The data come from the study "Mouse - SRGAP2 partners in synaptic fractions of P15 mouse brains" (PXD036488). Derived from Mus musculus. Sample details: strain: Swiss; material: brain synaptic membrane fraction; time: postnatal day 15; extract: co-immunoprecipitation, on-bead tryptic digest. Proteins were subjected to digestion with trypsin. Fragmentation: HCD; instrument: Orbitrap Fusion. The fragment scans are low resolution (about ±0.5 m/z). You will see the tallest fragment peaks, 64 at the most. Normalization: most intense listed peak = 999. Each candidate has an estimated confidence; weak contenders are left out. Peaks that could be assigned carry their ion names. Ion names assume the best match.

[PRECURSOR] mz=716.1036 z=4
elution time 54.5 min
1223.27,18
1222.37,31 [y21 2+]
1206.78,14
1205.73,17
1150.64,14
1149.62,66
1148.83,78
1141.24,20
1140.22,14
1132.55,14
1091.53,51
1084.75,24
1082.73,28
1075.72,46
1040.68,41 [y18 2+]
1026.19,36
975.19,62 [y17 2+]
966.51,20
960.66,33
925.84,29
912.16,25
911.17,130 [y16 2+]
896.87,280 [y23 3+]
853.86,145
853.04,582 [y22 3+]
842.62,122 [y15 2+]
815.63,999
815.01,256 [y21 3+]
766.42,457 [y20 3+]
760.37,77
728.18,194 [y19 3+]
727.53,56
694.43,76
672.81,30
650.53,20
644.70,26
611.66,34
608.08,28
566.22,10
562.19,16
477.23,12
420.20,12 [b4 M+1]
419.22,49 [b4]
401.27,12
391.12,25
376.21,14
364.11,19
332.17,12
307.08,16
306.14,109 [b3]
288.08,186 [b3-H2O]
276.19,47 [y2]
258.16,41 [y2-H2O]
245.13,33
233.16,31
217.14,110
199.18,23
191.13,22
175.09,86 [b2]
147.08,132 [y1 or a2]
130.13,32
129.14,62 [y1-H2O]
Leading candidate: SSMLFDTMQHHLALNRDLTTSSVEK - 0.99
PTMs: none
Chemical formula: C121H197N35O41S2
Monoisotopic mass: 2860.3848 Da
Precursor mass error: +0.2 ppm
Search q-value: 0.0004
Taxon: Mus musculus
Neutral mass: 2860.385 Da